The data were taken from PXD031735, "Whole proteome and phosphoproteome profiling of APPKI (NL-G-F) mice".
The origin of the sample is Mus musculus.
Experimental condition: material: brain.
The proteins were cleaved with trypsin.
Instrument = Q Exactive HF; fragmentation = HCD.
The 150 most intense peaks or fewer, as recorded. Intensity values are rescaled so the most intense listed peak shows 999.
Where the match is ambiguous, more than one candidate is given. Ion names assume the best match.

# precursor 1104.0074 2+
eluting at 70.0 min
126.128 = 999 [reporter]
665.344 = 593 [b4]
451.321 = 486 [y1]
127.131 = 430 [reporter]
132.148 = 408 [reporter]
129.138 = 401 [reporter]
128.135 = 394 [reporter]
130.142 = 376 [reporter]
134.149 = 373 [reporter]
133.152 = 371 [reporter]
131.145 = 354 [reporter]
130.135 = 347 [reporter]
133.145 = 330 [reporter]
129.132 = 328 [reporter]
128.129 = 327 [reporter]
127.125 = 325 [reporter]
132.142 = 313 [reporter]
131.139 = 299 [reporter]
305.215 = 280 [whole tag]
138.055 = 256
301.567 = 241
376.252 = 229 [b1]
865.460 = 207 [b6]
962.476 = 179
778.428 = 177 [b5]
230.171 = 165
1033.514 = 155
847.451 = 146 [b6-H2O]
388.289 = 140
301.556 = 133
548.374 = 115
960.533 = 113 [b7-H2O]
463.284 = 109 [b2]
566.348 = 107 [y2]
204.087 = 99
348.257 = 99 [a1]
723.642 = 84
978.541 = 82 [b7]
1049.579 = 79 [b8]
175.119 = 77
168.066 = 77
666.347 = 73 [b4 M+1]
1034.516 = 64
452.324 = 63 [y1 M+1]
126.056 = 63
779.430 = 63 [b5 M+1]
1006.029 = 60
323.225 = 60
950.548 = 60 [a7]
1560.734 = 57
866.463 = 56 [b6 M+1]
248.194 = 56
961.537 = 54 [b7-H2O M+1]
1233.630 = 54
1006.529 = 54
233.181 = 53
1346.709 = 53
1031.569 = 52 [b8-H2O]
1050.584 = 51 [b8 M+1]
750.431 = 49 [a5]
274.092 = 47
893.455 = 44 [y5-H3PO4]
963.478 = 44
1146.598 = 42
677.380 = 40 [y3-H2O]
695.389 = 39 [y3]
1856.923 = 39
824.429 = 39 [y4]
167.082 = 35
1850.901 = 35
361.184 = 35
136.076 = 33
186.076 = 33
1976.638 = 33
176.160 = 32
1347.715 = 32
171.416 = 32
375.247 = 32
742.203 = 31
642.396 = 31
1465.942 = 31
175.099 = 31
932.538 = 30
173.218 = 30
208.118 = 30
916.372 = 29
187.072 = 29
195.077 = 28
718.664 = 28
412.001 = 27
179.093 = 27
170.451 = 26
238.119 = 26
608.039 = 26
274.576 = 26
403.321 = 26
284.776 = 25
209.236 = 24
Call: (tmtpro)-ASSDLSIAS(ph)S(ph)EEDK(tmtpro)
Match confidence: firm, 99%
Molecular formula: C73[13C]14H147N17[15N]4O40P2
Precursor mass error: +2.8 ppm
Intensity explained: 74%
Cleavages seen: 11 of 13
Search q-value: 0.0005
Order not shown by the fragments: S3-D4